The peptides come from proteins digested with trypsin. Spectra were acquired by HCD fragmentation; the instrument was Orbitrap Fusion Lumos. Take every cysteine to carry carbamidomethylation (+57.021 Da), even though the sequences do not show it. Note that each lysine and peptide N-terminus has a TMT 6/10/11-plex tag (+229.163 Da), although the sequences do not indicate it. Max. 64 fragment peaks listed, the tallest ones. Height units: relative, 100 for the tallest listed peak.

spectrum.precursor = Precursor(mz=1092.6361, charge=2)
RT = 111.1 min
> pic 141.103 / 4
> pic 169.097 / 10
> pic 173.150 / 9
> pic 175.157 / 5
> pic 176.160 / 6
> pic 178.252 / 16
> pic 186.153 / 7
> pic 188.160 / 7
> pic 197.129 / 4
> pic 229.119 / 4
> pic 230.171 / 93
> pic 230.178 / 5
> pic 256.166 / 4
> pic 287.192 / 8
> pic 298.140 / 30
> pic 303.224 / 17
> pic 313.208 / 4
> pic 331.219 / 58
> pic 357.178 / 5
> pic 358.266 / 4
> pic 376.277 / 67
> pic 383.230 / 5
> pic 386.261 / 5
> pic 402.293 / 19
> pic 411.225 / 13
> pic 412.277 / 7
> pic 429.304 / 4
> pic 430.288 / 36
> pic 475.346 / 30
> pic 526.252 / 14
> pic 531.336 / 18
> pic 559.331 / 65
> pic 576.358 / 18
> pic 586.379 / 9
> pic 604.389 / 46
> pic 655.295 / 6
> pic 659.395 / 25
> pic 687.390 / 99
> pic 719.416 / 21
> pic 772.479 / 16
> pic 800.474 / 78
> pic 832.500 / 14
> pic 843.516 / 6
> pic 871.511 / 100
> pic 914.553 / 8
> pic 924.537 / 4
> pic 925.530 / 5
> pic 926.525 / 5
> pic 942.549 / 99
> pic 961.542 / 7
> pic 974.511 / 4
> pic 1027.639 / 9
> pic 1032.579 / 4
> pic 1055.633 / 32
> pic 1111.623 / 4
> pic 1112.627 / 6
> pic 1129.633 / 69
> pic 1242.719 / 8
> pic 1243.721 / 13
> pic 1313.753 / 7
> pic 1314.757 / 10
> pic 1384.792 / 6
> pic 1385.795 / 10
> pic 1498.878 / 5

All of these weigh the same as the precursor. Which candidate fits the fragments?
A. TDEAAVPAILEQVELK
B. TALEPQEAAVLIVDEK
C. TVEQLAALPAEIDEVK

Option: C; peptide: TVEQLAALPAEIDEVK. b and y ions with a match: 2 for A, 4 for B and 19 for C.

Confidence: 99%
Peak assignments:
PA-CO internal	141.103
PA internal	169.097
VE internal	229.119
intact tag	230.171
LAA internal	256.166
PAE internal	298.140
a1	303.224
b1	331.219
VEQ internal	357.178
y1-H2O	358.266
y1	376.277
a2	402.293
LPAE internal	411.225
b2-H2O	412.277
b2	430.288
y2	475.346
PAEID internal	526.252
a3	531.336
b3	559.331
y3-H2O	586.379
y3	604.389
PAEIDE internal	655.295
a4	659.395
b4	687.390
y4	719.416
a5	772.479
b5	800.474
y5	832.500
a6	843.516
b6	871.511
a7	914.553
b7-H2O	924.537
b7-NH3	925.530
b7-NH3 M+1	926.525
b7	942.549
y6	961.542
a8	1027.639
y7	1032.579
b8	1055.633
y8-H2O	1111.623
y8-H2O M+1	1112.627
y8	1129.633
y9	1242.719
y10	1313.753
y10 M+1	1314.757
y11	1384.792